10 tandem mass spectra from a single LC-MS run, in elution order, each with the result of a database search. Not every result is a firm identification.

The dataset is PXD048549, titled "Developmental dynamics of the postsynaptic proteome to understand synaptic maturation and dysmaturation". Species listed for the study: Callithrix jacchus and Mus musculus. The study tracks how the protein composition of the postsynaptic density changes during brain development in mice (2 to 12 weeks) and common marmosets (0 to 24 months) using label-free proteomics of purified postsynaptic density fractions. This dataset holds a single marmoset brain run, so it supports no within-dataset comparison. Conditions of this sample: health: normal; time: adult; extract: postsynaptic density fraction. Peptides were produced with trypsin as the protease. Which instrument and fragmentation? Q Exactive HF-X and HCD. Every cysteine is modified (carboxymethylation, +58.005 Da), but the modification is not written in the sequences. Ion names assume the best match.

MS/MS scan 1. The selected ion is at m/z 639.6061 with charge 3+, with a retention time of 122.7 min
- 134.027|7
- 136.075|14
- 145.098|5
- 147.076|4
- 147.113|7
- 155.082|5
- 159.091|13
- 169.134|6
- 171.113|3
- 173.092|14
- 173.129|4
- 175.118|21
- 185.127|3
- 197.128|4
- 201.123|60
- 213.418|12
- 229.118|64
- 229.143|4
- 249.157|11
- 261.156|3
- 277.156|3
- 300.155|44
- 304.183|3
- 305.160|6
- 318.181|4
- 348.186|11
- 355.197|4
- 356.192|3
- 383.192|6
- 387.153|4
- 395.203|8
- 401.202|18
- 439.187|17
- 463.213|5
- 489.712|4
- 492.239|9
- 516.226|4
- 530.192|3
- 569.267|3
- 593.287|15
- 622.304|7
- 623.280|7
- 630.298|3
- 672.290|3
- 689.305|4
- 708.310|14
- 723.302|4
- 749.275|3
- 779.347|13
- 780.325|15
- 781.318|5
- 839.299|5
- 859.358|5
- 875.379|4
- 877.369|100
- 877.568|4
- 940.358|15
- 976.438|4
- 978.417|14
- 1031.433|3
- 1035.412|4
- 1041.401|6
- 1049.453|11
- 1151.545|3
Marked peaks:
159.091 → Imm-W
175.118 → y1
383.192 → b4-NH3
492.239 → y4
593.287 → y5
672.290 → b7-NH3
689.305 → b7
708.310 → y6
779.347 → y7
875.379 → b8
940.358 → y8
976.438 → b9
1041.401 → y9
Peptide matches: {"KSPSSDSWTCADTSTER via the M+1 peak": "99%"}
Calculated monoisotopic mass: 1914.7901 Da
Residues the ladder does not order: K1-S7, S14-E16

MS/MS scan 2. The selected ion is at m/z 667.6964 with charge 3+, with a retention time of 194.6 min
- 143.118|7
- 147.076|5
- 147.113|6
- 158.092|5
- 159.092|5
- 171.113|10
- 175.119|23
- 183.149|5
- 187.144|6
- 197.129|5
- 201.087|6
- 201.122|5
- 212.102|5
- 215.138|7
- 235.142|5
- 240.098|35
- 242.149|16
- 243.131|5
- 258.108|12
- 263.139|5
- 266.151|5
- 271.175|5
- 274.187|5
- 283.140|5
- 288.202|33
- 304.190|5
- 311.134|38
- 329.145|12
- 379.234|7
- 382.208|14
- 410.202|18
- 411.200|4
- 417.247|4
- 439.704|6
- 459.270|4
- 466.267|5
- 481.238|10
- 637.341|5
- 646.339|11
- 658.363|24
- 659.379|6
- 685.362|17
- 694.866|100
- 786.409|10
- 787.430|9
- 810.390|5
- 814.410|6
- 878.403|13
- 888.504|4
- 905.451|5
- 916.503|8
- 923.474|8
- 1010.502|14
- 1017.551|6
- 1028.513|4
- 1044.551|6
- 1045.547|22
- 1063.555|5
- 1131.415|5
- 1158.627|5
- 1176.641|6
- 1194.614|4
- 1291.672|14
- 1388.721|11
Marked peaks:
143.118 → AV-CO internal
158.092 → y1-NH3
171.113 → AV internal
175.119 → y1
201.122 → LS internal
240.098 → b2-H2O
242.149 → AVA internal
258.108 → b2
266.151 → PPA internal
311.134 → b3-H2O
329.145 → b3
379.234 → ALPP internal
410.202 → b4-H2O
459.270 → y4
466.267 → PPALS internal
481.238 → b5-H2O
637.341 → y12-H2O++
646.339 → y12++
685.362 → y6
694.866 → y13++
786.409 → y7
905.451 → y8-H2O
923.474 → y8
1010.502 → y9
1194.614 → y11
1291.672 → y12
1388.721 → y13
Peptide matches: {"EQAVALPPALSHTPEVQGR via the M+1 peak": "90%"}
Calculated monoisotopic mass: 1999.0487 Da
Residues the ladder does not order: E1-Q2, V4-L6, A9-L10, P14-E15, V16-G18

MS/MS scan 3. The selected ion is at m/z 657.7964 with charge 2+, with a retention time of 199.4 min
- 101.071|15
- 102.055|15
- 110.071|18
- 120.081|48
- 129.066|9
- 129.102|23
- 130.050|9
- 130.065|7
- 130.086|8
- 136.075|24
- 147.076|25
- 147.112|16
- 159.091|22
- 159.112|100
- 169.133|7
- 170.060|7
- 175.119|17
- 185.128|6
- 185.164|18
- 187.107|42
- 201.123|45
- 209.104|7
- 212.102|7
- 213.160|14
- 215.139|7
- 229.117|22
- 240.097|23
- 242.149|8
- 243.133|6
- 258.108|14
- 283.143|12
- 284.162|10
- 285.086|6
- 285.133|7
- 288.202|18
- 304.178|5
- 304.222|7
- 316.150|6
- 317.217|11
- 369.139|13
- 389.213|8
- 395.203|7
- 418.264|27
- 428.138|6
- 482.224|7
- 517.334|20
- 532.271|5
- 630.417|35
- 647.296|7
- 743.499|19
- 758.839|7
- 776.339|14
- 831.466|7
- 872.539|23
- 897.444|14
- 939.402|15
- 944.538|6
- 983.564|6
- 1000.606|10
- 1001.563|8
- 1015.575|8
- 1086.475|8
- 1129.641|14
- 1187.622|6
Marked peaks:
102.055 → Imm-E
120.081 → Imm-F
136.075 → Imm-Y
175.119 → y1
201.123 → a2
229.117 → b2
288.202 → y2
532.271 → y4
647.296 → y5
776.339 → y6
939.402 → y7
1086.475 → y8
Peptide matches: {"DLFYEDEDLR": "98%"}
Calculated monoisotopic mass: 1313.5776 Da
Precursor error: +0.5 ppm
Residues the ladder does not order: D1-L2, E7-D8

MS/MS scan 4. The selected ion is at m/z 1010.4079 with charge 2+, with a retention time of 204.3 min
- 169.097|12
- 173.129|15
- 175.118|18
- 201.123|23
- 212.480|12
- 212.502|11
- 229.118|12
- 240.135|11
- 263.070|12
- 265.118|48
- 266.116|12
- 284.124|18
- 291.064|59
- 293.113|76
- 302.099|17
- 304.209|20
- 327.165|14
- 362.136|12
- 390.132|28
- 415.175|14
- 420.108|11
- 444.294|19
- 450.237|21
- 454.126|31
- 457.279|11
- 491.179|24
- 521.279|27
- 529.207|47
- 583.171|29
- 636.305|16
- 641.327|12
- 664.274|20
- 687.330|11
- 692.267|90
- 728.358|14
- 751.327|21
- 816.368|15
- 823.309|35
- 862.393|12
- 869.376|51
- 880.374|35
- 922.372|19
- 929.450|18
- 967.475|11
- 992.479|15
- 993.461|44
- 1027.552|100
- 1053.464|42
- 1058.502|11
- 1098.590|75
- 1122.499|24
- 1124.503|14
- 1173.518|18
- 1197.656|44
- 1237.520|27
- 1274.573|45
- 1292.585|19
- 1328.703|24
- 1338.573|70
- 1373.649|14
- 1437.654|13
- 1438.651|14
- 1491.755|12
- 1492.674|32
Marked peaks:
265.118 → a2
293.113 → b2
302.099 → DDA internal
390.132 → CEV internal
420.108 → ECE internal
450.237 → y4
454.126 → b3
457.279 → y5-CH4SO
491.179 → CEVT internal
521.279 → y5
583.171 → b4
636.305 → y6
687.330 → y7-CH4SO
751.327 → y7
816.368 → y8-CH4SO
880.374 → y8
993.461 → y9
1058.502 → y10-CH4SO
1122.499 → y10
1237.520 → y11
1274.573 → y12-CH4SO
1338.573 → y12
1373.649 → y13-CH4SO
1437.654 → y13
1438.651 → y13 isotope
Peptide matches: {"YECEVTN(+0.98)ELEDDAGM(+15.99)VK": "99%"}
Calculated monoisotopic mass: 2018.7973 Da
Precursor error: +2.0 ppm
Residues the ladder does not order: Y1-E2, G14-K17

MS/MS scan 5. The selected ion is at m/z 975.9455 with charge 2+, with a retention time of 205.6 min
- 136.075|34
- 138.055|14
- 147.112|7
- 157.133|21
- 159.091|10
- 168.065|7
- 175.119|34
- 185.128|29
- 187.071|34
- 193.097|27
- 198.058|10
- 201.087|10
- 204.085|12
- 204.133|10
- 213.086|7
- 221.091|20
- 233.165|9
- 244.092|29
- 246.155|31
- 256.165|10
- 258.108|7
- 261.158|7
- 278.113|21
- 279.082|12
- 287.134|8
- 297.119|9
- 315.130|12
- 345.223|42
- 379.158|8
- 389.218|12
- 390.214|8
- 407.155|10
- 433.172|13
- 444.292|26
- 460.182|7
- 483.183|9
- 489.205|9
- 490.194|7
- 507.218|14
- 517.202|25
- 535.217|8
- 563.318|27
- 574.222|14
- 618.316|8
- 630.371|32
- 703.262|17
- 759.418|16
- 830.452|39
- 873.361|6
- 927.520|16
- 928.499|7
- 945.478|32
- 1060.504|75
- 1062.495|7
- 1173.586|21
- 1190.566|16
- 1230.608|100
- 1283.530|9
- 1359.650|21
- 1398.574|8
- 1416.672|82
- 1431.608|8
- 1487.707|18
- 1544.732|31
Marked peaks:
136.075 → Imm-Y
159.091 → Imm-W
175.119 → y1
187.071 → GE internal
193.097 → a2
201.087 → AE internal
221.091 → b2
244.092 → GEG internal
246.155 → y2
258.108 → EGA internal
278.113 → b3
315.130 → GEGA internal
345.223 → y3
379.158 → a4
407.155 → b4
444.292 → y4
507.218 → a6
517.202 → b6-H2O
535.217 → b6
574.222 → b7-H2O
630.371 → y5
703.262 → b8-H2O
759.418 → y6
830.452 → y7
945.478 → y8
1060.504 → y9
1173.586 → y10
1230.608 → y11
1359.650 → y12
1416.672 → y13
1487.707 → y14
1544.732 → y15
Peptide matches: {"GYGEGAGEGIDDAEWVVAR": "99%"}
Calculated monoisotopic mass: 1949.8755 Da
Precursor error: +0.5 ppm
Residues the ladder does not order: G1-Y2

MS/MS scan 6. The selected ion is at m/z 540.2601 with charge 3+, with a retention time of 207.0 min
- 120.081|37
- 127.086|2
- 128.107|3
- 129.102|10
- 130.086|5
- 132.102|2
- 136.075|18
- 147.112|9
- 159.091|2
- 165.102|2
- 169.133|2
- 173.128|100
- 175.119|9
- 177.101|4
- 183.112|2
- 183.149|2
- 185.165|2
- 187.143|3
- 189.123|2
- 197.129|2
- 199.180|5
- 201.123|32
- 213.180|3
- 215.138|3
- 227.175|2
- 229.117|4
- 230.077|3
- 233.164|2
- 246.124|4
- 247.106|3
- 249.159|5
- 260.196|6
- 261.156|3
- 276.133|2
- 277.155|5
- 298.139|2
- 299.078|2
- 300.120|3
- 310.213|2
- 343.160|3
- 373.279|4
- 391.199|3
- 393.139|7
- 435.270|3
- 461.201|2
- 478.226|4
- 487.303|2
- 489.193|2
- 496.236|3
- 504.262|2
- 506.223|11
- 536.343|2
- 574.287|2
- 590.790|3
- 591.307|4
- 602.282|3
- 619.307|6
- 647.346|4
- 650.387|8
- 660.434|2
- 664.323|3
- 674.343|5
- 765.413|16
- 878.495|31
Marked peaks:
120.081 → Imm-F
136.075 → Imm-Y
175.119 → y1
435.270 → y3
590.790 → y9++
647.346 → y5
664.323 → y10++
Peptide matches: {"QYFFDRDPDIFR": "60%", "AEKSSGEQQQNGDLK": "10%"}

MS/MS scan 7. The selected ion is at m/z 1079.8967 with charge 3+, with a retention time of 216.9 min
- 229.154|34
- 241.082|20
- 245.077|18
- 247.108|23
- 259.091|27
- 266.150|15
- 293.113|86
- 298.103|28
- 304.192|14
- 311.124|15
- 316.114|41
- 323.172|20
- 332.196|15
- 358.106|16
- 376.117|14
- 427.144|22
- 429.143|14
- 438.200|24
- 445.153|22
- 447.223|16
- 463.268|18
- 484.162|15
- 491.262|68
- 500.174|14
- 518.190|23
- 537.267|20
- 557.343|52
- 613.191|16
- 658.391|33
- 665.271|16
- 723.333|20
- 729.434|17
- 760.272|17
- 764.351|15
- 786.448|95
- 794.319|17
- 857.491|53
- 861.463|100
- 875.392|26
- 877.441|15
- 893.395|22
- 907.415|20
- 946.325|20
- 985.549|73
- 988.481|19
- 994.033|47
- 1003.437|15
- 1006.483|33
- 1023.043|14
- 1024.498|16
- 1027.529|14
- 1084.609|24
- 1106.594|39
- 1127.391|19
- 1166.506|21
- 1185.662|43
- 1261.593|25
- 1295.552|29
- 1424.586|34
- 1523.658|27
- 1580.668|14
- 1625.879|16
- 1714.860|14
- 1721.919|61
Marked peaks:
266.150 → PPA internal
323.172 → PPQ internal
438.200 → PPQD internal
447.223 → b4
491.262 → PAPPQ internal
537.267 → PPQDV internal
557.343 → y5
658.391 → y6
723.333 → b6
729.434 → y7
786.448 → y8
857.491 → y9
861.463 → y17++
893.395 → b8-H2O
985.549 → y10
994.033 → y20++
1006.483 → b9-H2O
1024.498 → b9
1084.609 → y11
1106.594 → y23++
1185.662 → y12
1721.919 → y17
Peptide matches: {"EAFVEFSTLPAGPPAPPQDVTVQAGATPATIR via the M+2 peak": "90%"}
Calculated monoisotopic mass: 3234.6561 Da
Residues the ladder does not order: E1-V4, E5-F6, S7-L9, P10-G12, P13-A15, P16-V20, P28-R32

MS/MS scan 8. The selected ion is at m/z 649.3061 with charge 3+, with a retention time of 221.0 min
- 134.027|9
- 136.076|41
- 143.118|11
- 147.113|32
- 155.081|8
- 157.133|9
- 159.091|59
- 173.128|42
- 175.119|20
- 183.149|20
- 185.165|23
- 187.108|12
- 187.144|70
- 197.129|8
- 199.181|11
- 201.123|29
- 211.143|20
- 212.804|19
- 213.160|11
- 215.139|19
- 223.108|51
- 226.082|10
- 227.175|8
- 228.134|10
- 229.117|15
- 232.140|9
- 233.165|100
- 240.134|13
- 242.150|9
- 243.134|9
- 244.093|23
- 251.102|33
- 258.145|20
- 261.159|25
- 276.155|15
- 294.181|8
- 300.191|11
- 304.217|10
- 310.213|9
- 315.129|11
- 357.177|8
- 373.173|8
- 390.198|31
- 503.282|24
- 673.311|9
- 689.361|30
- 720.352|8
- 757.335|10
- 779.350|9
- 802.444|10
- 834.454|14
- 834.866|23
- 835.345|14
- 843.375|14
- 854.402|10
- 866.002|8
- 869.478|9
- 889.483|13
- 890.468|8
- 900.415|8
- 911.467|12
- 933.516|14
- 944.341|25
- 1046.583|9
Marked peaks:
147.113 → y1
159.091 → Imm-W
233.165 → a2
258.145 → y2-H2O
261.159 → b2
276.155 → y2
357.177 → LQD internal
373.173 → y3-NH3
390.198 → y3
503.282 → y4
689.361 → y5
779.350 → y12++
802.444 → y6
834.866 → y13-NH3++
843.375 → y13++
889.483 → y7
944.341 → b7
Peptide matches: {"FLQDCQELSLWINEK and a sodium ion in place of a proton (+21.982 Da), position not fixed by the fragments": "90%"}

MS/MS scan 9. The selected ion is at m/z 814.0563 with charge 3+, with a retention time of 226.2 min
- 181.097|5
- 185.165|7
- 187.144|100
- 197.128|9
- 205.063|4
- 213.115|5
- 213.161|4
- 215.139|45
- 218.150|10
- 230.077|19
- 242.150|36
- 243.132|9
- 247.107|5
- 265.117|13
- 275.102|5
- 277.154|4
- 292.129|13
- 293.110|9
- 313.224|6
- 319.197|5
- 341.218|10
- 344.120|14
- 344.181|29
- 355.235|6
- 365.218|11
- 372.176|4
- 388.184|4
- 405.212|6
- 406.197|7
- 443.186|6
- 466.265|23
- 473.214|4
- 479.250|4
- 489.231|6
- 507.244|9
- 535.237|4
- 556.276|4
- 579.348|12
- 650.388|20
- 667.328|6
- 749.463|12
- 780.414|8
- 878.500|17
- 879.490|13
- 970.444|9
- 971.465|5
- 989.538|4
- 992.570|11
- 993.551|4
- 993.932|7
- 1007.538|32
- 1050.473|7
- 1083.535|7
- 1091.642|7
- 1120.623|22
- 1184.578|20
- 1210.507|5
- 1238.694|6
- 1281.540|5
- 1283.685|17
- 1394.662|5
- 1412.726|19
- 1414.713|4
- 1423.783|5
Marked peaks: no ion series assigned
Peptide matches: none found

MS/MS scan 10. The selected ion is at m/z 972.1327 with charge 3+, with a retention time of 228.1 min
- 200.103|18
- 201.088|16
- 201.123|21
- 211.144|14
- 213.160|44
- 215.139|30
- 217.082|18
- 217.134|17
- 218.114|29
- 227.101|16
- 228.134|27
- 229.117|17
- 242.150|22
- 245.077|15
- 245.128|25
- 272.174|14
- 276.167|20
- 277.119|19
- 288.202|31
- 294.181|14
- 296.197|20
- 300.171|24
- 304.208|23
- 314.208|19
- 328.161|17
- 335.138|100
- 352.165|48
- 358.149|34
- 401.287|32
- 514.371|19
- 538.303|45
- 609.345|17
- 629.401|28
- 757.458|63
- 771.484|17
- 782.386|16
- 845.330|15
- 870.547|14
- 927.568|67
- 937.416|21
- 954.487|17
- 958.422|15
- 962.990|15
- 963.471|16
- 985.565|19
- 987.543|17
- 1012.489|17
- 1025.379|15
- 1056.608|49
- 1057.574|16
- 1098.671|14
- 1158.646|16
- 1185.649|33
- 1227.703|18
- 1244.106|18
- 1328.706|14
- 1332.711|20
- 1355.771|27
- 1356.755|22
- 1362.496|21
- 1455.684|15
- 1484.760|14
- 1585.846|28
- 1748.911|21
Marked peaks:
213.160 → b2
288.202 → y2
401.287 → y3
514.371 → y4
629.401 → y5
757.458 → y6
870.547 → y7
927.568 → y8
963.471 → b9
1056.608 → y9
1185.649 → y10
1332.711 → y11
Peptide matches: {"IVPFYN(+0.98)GGNCITDEFEEGIQDIILR": "70%", "IVPFYNGGN(+0.98)CITDEFEEGIQDIILR": "15%"}